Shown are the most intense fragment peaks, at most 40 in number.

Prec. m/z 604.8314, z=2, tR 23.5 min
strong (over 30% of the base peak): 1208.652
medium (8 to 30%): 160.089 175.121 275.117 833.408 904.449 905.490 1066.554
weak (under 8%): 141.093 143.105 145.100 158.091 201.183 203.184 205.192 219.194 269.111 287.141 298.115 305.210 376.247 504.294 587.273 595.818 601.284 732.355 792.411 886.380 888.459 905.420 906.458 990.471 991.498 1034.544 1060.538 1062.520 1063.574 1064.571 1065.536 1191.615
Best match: (itraq8)-ATNNSLER
Estimated probability: 0.99
Mods: an iTRAQ 8-plex tag on the N-terminus | Elemental formula: C42[13C]7H85N16[15N]O18 | Error: +1.6 ppm | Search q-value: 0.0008 | Source protein: Ubiquitin carboxyl-terminal hydrolase 5 (USP5, P45974) | Position in protein: 747-754 | Taxon: Homo sapiens | Observed mass: 1207.648 Da | Residues whose order the peaks leave open: N3-S5
What each peak is:
mz,ion
1208.652,prec
175.121,y1
833.408,y7
905.490,b6
376.247,b1
305.210,cleaved tag
158.091,y1-NH3
732.355,y6
1034.544,b7
595.818,prec-H2O²⁺
792.411,b5
888.459,b6-NH3
601.284,y5-NH3

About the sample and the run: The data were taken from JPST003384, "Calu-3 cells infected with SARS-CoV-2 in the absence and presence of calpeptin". The sample originates from Homo sapiens. Recorded for this sample: strain: Calu-3; material: cells. For digestion, trypsin was used. The experiment used TripleTOF 5600 as its mass spectrometer.